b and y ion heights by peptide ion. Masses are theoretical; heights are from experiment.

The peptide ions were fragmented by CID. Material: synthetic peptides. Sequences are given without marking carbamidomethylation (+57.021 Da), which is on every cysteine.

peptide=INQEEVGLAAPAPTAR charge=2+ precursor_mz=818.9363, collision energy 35
444.26 <1300> = y4
485.24 <100> = b4
515.29 <200> = y5
612.35 <9999> = y6
614.28 <500> = b5
683.38 <7900> = y7
705.37 <400> = y14^2
713.35 <1200> = b6
754.42 <4799> = y8
762.39 <200> = y15^2
770.37 <700> = b7
867.50 <1100> = y9
883.45 <1999> = b8
924.53 <3798> = y10
954.49 <4499> = b9
1023.59 <1000> = y11
1025.53 <5800> = b10
1122.58 <100> = b11
1152.64 <500> = y12
1193.62 <900> = b12
1281.68 <300> = y13
1391.72 <100> = b14
1462.75 <200> = b15

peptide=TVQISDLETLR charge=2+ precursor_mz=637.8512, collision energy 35
201.12 <500> = b2
288.20 <400> = y2
329.18 <2199> = b3
389.25 <1000> = y3
417.22 <200> = y7^2
442.27 <1400> = b4
518.29 <1200> = y4
529.30 <5400> = b5
537.79 <9999> = y9^2
587.33 <300> = y10^2
631.38 <1200> = y5
746.40 <3701> = y6
757.41 <700> = b7
833.44 <5698> = y7
886.45 <500> = b8
946.52 <3798> = y8
987.50 <200> = b9
1074.58 <2600> = y9
1100.58 <300> = b10

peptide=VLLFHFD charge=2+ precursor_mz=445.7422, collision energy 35
213.16 <3701> = b2
281.11 <300> = y2
326.24 <600> = b3
339.67 <300> = y5^2
379.22 <200> = b6^2
396.21 <200> = y6^2
418.17 <400> = y3
565.24 <1700> = y4
610.37 <200> = b5
678.32 <9999> = y5
791.41 <600> = y6

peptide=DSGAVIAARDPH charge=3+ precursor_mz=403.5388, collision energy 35
156.08 <1200> = y1
203.07 <1999> = b2
253.13 <6401> = y2
260.09 <300> = b3
298.15 <200> = y5^2
331.12 <1500> = b4
333.67 <700> = y6^2
368.16 <500> = y3
390.21 <3200> = y7^2
421.23 <200> = b9^2
430.19 <1300> = b5
439.75 <5097> = y8^2
475.26 <2500> = y9^2
478.74 <3300> = b10^2
503.78 <9999> = y10^2
524.26 <200> = y4
527.27 <3100> = b11^2
543.28 <400> = b6
547.29 <500> = y11^2
614.31 <100> = b7

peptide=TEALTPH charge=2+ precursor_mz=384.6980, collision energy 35
156.08 <400> = y1
231.10 <5800> = b2
253.13 <700> = y2
302.13 <1600> = b3
334.17 <300> = y6^2
354.18 <1500> = y3
415.22 <700> = b4
467.26 <1300> = y4
516.27 <100> = b5
538.30 <9999> = y5
613.32 <100> = b6
667.34 <100> = y6

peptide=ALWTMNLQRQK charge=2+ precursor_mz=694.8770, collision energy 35
275.17 <200> = y2
336.71 <200> = y5^2
371.21 <500> = b3
431.27 <1800> = y3
459.25 <500> = y7^2
472.26 <1000> = b4
509.78 <2600> = y8^2
557.79 <500> = b9^2
559.33 <2300> = y4
603.30 <9999> = b5
621.82 <400> = b10^2
659.36 <1400> = y10^2
672.42 <2199> = y5
717.34 <200> = b6
786.46 <3501> = y6
830.42 <900> = b7
917.50 <3200> = y7
958.48 <200> = b8
1018.55 <3798> = y8
1114.58 <1899> = b9
1204.63 <1000> = y9
1242.64 <1400> = b10

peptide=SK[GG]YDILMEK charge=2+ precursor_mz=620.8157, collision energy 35
260.64 <300> = y4^2
276.16 <700> = y2
330.18 <1600> = b2
361.18 <100> = b5^2
374.70 <200> = y6^2
407.20 <1300> = y3
493.24 <1400> = b3
520.28 <2300> = y4
547.76 <100> = b8^2
577.30 <1200> = y8^2
608.27 <1100> = b4
633.36 <1400> = y5
721.35 <1100> = b5
748.39 <2199> = y6
834.44 <1400> = b6
911.45 <9999> = y7
965.48 <1800> = b7
1094.52 <1000> = b8

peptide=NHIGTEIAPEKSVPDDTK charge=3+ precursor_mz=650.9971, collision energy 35
211.61 <100> = b4^2
248.16 <1600> = y2
252.11 <1400> = b2
262.13 <100> = b5^2
288.14 <200> = y5^2
326.66 <100> = b6^2
337.67 <300> = y6^2
363.19 <700> = y3
365.19 <1500> = b3
383.20 <200> = b7^2
422.21 <200> = b4
445.23 <400> = y8^2
467.24 <200> = b9^2
478.21 <400> = y4
509.76 <300> = y9^2
523.26 <600> = b5
531.76 <800> = b10^2
558.28 <3100> = y10^2
575.27 <2199> = y5
593.80 <2300> = y11^2
595.81 <400> = b11^2
639.33 <7900> = b12^2
674.34 <600> = y6
688.86 <800> = b13^2
714.86 <500> = y13^2
737.39 <400> = b14^2
761.37 <1400> = y7
765.39 <1500> = b7
793.90 <9999> = y15^2
794.90 <1300> = b15^2
836.43 <1700> = b8
850.44 <5497> = y16^2
852.42 <3000> = b16^2
889.46 <1700> = y8
902.94 <1000> = b17^2
918.97 <600> = y17^2
1018.51 <200> = y9
1062.52 <300> = b10
1115.56 <1300> = y10
1186.59 <200> = y11
1376.72 <200> = b13

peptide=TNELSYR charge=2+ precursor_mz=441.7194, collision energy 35
175.12 <1000> = y1
216.10 <4599> = b2
334.17 <1100> = y5^2
338.18 <1500> = y2
345.14 <3701> = b3
391.20 <700> = y6^2
425.21 <9999> = y3
458.22 <1300> = b4
538.30 <6201> = y4
545.26 <300> = b5
667.34 <9901> = y5
708.32 <200> = b6
781.38 <300> = y6

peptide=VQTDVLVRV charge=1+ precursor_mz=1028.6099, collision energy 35
444.21 <200> = b4
486.34 <1899> = y4
543.28 <200> = b5
585.41 <6401> = y5
656.36 <400> = b6
700.44 <300> = y6
755.43 <200> = b7
801.48 <100> = y7
911.53 <1800> = b8
929.54 <9999> = y8

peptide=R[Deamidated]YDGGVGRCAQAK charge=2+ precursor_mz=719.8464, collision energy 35
218.15 <100> = y2
436.18 <400> = b3
502.26 <1999> = y10^2
559.77 <300> = y11^2
577.28 <300> = y5
641.30 <9999> = y12^2
646.79 <200> = b12^2
733.38 <100> = y6
790.40 <700> = y7
946.49 <100> = y9
1003.51 <2300> = y10
1093.48 <200> = b10
1118.54 <300> = y11
1221.54 <300> = b11
1281.60 <200> = y12
1292.58 <200> = b12

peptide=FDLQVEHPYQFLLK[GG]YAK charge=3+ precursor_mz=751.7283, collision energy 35
263.10 <800> = b2
368.72 <100> = y5^2
376.19 <600> = b3
381.21 <700> = y3
425.26 <100> = y6^2
483.74 <400> = b8^2
498.80 <400> = y7^2
504.25 <700> = b4
565.27 <300> = b9^2
603.31 <800> = b5
623.35 <1800> = y4
629.30 <1000> = b10^2
644.36 <200> = y9^2
692.88 <1700> = y10^2
702.83 <1800> = b11^2
732.36 <600> = b6
736.44 <2300> = y5
759.37 <200> = b12^2
761.41 <800> = y11^2
815.92 <200> = b13^2
825.94 <2900> = y12^2
849.52 <1200> = y6
869.42 <600> = b7
875.47 <2099> = y13^2
936.99 <200> = b14^2
939.50 <3798> = y14^2
966.47 <200> = b8
996.59 <9999> = y7
1018.52 <400> = b15^2
1053.55 <1400> = y16^2
1054.04 <1999> = b16^2
1124.65 <300> = y8
1129.53 <300> = b9
1257.59 <200> = b10
1404.66 <100> = b11
1517.74 <100> = b12
1630.83 <100> = b13

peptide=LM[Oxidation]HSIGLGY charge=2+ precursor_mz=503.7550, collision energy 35
182.08 <3100> = y1
239.10 <7402> = y2
261.13 <200> = b2
299.65 <200> = b5^2
352.19 <700> = y3
384.71 <500> = b7^2
398.19 <400> = b3
409.21 <1600> = y4
413.22 <1700> = b8^2
485.22 <1800> = b4
522.29 <400> = y5
598.30 <2300> = b5
609.32 <400> = y6
655.32 <1600> = b6
746.38 <300> = y7
768.41 <9999> = b7
825.43 <3100> = b8
893.42 <200> = y8